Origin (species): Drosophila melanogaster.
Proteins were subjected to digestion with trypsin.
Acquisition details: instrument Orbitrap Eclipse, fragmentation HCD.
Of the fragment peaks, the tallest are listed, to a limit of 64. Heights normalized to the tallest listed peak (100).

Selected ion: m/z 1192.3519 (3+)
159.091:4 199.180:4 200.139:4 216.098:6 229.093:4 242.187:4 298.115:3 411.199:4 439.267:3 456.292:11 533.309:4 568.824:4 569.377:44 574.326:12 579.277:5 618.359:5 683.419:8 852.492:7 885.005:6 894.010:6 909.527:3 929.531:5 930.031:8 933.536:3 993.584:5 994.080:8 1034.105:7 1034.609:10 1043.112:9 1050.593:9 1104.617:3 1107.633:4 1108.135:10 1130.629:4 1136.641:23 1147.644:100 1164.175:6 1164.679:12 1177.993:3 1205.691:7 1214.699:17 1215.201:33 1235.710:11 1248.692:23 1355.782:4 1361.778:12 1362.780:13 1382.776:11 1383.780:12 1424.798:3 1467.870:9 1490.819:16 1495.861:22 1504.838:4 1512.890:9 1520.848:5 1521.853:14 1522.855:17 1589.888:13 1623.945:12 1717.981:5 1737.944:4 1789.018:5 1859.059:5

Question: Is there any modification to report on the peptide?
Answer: No, none to report.

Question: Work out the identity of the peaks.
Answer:
a2 199.18
AK internal 200.14
LK internal 242.19
y4-17 439.27
y4 456.29
b10^2 568.82
y5 569.38
y11^2 574.33
PPTPAD internal 579.28
b11^2 618.36
b6 683.42
y8 852.49
b15-18^2 885.01
b15^2 894.01
b16^2 929.53
b16^2 iso1 930.03
b17^2 993.58
b17^2 iso1 994.08
b18-18^2 1034.11
b18-17^2 1034.61
b18^2 1043.11
y10 1050.59
b19^2 1107.63
y11-17 1130.63
b10 1136.64
y11 1147.64
b20^2 1164.18
b20^2 iso1 1164.68
b21-18^2 1205.69
b21^2 1214.70
b21^2 iso1 1215.20
b11 1235.71
y12 1248.69
y13 1361.78
y13 iso1 1362.78
b12 1382.78
b12 iso1 1383.78
a13 1467.87
y14 1490.82
b13 1495.86
y15 1589.89
b14 1623.95
y16 1717.98
y17 1789.02

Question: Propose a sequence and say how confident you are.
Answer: {"LLTQARPQLDVFLKYAKVELTPPTPADIPAIR": 0.99}

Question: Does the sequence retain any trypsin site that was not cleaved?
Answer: Yes; the enzyme missed 2, after K14 and K17.

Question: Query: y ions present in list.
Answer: y4, y5, y8, y10, y11, y12, y13, y14, y15, y16 and y17.

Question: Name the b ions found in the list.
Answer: b6, b10, b11, b12, b13, b14, b15, b16, b17, b18, b19, b20 and b21.